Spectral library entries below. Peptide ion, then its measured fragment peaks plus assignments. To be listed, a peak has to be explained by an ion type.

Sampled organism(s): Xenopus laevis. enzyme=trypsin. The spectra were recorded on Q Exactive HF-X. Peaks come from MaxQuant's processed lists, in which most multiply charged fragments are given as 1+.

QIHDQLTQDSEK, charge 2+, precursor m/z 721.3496
{101.071, 3} [a1+];{102.055, 3} [imm(E)];{110.072, 34} [imm(H)];{129.102, 17} [y1-H2O+];{130.086, 12} [y1-NH3+];{147.113, 22} [y1+];{214.155, 21} [a2+];{224.139, 11} [b2-H2O+];{242.150, 3} [b2+];{244.092, 4} [int DQ]
{253.093, 13} [int HD];{258.145, 7} [y2-H2O+];{276.155, 6} [y2+];{345.177, 3} [y3-H2O+];{361.197, 8} [b3-H2O+];{362.182, 12} [b3-NH3+];{363.187, 28} [y3+];{379.208, 8} [b3+];{381.151, 3} [int HDQ];{476.224, 8} [b4-H2O+]
{477.207, 10} [b4-NH3+];{478.213, 13} [y4+];{494.235, 10} [b4+];{588.261, 2} [y5-H2O+];{589.246, 2} [y5-NH3+];{604.283, 3} [b5-H2O+];{605.268, 24} [b5-NH3+];{622.293, 2} [b5+];{707.320, 25} [y6+];{712.344, 35} [p-H2O++]
{717.368, 3} [b6-H2O+];{718.353, 9} [b6-NH3+];{735.376, 4} [b6+];{818.412, 3} [b7-H2O+];{819.403, 3} [b7-NH3+];{820.405, 14} [y7+];{930.450, 3} [y8-H2O+];{931.436, 11} [y8-NH3+];{948.465, 16} [y8+];{1045.472, 3} [y9-H2O+]
{1061.504, 6} [b9-H2O+];{1063.490, 45} [y9+];{1148.531, 2} [b10-H2O+];{1182.530, 10} [y10-H2O+];{1200.547, 100} [y10+];{1277.573, 4} [b11-H2O+];{1313.637, 6} [y11+]
Probability: 99%

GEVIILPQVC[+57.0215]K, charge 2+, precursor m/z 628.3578
{129.102, 100} [y1-H2O+];{130.086, 5} [y1-NH3+];{147.113, 12} [y1+];{159.076, 7} [a2+];{187.071, 24} [b2+];{286.140, 29} [b3+];{307.143, 13} [y2+];{325.187, 9} [int PQV];{371.229, 7} [a4+];{399.224, 11} [b4+]
{485.221, 4} [int PQVC[+57.0215]];{631.323, 67} [y5+];{744.406, 20} [y6+];{857.490, 26} [y7+];{970.575, 9} [y8+]
Probability: 99%

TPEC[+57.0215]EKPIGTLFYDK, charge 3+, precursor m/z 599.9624
{102.055, 17} [imm(E)];{120.081, 26} [imm(F)];{129.102, 100} [y1-H2O+];{130.086, 28} [y1-NH3+];{136.076, 57} [imm(Y)];{147.113, 50} [y1+];{171.113, 39} [a2+];{199.108, 47} [b2+];{227.103, 22} [int PE];{262.140, 45} [y2+]
{272.069, 8} [int EC[+57.0215]-H2O];{290.081, 26} [int EC[+57.0215]];{328.150, 6} [b3+];{387.133, 14} [int PEC[+57.0215]];{425.203, 34} [y3+];{426.168, 6} [int FYD];{516.177, 17} [int PEC[+57.0215]E];{572.271, 39} [y4+];{629.365, 8} [int PIGTLF];{644.271, 17} [int PEC[+57.0215]EK]
{685.356, 17} [y5+];{786.403, 11} [y6+];{825.411, 8} [y7-H2O+];{843.425, 98} [y7+];{956.510, 38} [y8+];{1053.563, 86} [y9+];{1470.729, 28} [y12+];{1599.772, 27} [y13+];{1678.812, 17} [y14-H2O+];{1696.825, 94} [y14+]
Probability: 99%

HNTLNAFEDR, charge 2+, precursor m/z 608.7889
{110.071, 100} [imm(H)];{112.087, 3} [imm(R-NH3)];{120.081, 5} [imm(F)];{175.119, 23} [y1+];{224.113, 3} [a2+];{235.083, 10} [b2-NH3+];{252.109, 34} [b2+];{290.146, 8} [y2+];{299.172, 3} [int LNA];{353.155, 4} [b3+]
{637.295, 5} [y5+];{751.335, 14} [y6+];{864.420, 8} [y7+];{947.465, 4} [y8-H2O+];{965.466, 36} [y8+];{1062.487, 9} [y9-NH3+];{1079.512, 48} [y9+];{1216.570, 36} [p+]
Probability: 99%